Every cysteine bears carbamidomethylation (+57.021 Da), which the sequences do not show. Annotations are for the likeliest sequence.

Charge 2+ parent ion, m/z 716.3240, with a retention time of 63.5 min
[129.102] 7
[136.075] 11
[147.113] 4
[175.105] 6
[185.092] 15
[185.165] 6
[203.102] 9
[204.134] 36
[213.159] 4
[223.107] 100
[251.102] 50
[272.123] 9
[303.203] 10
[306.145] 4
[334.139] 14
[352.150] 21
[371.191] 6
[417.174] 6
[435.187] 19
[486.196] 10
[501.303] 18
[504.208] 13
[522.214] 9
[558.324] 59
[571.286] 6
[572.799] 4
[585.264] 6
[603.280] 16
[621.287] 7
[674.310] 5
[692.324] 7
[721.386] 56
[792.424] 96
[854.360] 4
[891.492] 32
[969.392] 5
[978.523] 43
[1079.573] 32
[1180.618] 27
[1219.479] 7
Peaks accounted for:
136.075  imm Y
1219.479  y11
185.165  a2
969.392  y9
854.360  y8
213.159  b2
Top candidate: VLSYDN[Deamidated]GASAYDR - less likely
Measured neutral mass: 1430.633 Da

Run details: The proteins had been digested by trypsin. The peptide ions were fragmented by HCD; the mass spectrometer was Orbitrap Exploris 480.